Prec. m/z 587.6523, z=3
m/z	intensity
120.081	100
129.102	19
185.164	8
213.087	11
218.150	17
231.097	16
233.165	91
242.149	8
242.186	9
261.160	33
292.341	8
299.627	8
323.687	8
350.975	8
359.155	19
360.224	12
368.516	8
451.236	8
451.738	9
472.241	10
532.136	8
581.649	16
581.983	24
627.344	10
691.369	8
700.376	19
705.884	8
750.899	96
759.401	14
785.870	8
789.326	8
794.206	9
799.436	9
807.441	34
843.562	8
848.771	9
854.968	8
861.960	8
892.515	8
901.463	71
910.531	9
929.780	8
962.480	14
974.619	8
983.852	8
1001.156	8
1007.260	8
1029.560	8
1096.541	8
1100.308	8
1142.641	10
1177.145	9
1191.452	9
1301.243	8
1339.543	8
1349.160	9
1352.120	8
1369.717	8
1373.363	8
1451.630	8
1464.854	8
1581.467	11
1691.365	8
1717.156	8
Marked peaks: {"120.081": "imm. F", "129.102": "y(1)-18", "213.087": "int PD", "218.150": "y(2)", "231.097": "int TE", "233.165": "a(2)", "242.149": "int QL", "242.186": "int LK", "261.160": "b(2)", "359.155": "int TEQ", "360.224": "y(4)", "451.236": "y(9)(2+)", "451.738": "y(9)(2+) M+1", "472.241": "y(5)-17", "581.649": "parent-18(3+)", "581.983": "parent-17(3+)", "627.344": "y(12)-17(2+)", "691.369": "y(13)-18(2+)", "700.376": "y(13)(2+)", "750.899": "y(14)(2+)", "807.441": "y(15)(2+)", "901.463": "y(9)", "1029.560": "y(10)", "1142.641": "y(11)"}
Peptide call: FLTEQLKPDSLEAAAK - near certain, 99%
PTMs: none
Monoisotopic mass: 1759.9356 Da
Error: -0.3 ppm
Matched intensity: 66%
Bond coverage: 8 of 15
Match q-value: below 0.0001
Species: Chlamydomonas reinhardtii
Precursor neutral mass: 1759.935 Da
Stretches of unproven order: E4-Q5, P8-E12, A15-K16

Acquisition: The sample was obtained from Chlamydomonas reinhardtii. Recorded for this sample: material: soluble secretome of mating gametes; extract: SDS-PAGE gel slice, tryptic digest. The peptides result from digestion with trypsin. Source instrument: Orbitrap Fusion.